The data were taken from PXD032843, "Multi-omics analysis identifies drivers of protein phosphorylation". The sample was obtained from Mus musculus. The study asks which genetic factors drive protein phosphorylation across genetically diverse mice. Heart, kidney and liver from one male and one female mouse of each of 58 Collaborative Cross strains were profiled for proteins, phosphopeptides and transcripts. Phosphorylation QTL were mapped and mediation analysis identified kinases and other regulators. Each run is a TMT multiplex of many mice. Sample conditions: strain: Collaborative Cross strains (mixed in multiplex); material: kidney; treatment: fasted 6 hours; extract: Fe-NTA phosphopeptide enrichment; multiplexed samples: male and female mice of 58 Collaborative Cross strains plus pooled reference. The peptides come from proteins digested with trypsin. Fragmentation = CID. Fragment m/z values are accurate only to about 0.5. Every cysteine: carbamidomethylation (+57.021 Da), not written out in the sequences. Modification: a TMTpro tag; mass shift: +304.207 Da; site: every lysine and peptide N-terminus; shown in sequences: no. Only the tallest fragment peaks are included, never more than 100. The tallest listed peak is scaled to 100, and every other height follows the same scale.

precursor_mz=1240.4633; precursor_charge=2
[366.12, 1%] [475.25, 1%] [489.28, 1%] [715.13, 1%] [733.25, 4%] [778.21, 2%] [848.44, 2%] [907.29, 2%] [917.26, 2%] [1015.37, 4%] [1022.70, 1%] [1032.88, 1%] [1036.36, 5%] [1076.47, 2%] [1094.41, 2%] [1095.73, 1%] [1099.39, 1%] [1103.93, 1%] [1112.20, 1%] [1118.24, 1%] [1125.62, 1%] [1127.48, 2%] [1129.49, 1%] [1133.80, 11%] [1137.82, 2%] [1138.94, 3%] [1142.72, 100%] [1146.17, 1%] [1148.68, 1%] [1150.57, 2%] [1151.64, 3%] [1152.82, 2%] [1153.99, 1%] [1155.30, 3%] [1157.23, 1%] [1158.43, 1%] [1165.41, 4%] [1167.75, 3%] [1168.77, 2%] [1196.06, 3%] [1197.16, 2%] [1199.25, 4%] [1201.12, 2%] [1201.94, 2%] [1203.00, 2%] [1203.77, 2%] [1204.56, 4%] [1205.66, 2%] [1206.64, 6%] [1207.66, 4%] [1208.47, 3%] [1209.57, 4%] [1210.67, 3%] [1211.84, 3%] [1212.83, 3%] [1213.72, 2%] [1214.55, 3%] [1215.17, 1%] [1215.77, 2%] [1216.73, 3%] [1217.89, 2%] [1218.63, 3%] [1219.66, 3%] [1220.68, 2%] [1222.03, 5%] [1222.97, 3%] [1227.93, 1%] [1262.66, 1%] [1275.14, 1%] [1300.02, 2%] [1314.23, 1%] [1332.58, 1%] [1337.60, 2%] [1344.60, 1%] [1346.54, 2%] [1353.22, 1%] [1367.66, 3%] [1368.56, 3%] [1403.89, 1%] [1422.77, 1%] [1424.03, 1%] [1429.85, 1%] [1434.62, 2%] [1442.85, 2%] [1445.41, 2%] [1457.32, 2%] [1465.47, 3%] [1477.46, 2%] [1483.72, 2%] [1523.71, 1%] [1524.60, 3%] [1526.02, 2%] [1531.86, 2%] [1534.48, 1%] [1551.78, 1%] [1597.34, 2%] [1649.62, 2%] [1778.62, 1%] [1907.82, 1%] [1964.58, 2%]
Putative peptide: IACEEEFS[+79.9663]DS[+79.9663]DEEGEGGR
Estimated confidence: strong
Monoisotopic mass: 2478.9096 Da
Precursor mass error: +1.0 ppm
Backbone bonds with an ion: 4 of 17
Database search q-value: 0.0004
Protein: Histone deacetylase 1 (Hdac1, O09106)
Residues: 414-431
Observed mass: 2478.912 Da
Stretches of unproven order: I1-E5, F7-D9, S10-D11, E12-R18
Identified fragments: y7 733.25, b5 907.29, y9-H3PO4 917.26, y9 1015.37, b6 1036.36, b7-H2O 1165.41, y11-H3PO4 1199.25, b9-H3PO4 1367.66, b9-H3PO4 isotope 1368.56, b9 1465.47, b11-H3PO4 1649.62, b12-H3PO4 1778.62